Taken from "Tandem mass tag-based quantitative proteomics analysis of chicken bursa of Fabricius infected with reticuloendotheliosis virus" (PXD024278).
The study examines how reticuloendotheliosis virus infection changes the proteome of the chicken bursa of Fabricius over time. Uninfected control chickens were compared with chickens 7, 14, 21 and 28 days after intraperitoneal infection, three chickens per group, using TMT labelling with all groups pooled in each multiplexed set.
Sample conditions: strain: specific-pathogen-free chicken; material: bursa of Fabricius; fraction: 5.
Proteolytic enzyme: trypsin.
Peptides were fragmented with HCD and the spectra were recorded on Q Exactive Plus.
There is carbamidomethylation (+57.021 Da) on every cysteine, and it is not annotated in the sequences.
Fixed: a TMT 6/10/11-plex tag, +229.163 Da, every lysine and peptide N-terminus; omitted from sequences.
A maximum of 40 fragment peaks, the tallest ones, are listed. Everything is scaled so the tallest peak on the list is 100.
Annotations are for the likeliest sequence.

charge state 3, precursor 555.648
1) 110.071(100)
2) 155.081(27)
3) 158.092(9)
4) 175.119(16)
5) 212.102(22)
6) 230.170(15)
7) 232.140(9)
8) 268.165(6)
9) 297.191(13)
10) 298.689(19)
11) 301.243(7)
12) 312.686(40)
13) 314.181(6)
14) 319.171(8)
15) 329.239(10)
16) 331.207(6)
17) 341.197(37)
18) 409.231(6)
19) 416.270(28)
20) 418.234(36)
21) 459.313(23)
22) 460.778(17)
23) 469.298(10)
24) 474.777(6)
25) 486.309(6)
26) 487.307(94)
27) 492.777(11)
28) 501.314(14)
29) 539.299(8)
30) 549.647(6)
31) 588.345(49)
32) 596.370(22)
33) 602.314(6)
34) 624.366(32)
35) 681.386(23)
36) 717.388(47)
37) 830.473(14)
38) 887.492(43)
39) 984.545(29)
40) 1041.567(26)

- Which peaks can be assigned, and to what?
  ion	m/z
y1	175.119
y2	232.140
y3	331.207
y5	501.314
y6	588.345
y7	717.388
y8	830.473
y9	887.492
y10	984.545
y10^2	492.777
y11	1041.567
b1	329.239
b2	416.270
b3	487.307
b4	624.366
b4^2	312.686
b5	681.386
b5^2	341.197
b7^2	418.234
b8^2	474.777
b9^2	539.299
y1-17	158.092
y3-17	314.181
b3-18	469.298
b7-18^2	409.231
b11-18^2	602.314
a1	301.243
a3	459.313
a4	596.370
precursor-18^3	549.647
internal GP	155.081
internal GPG	212.102
internal PGL	268.165
Imm-H	110.071
cleaved tag	230.170

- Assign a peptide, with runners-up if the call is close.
  VSAHGPGLESGLVGR, confident, 99%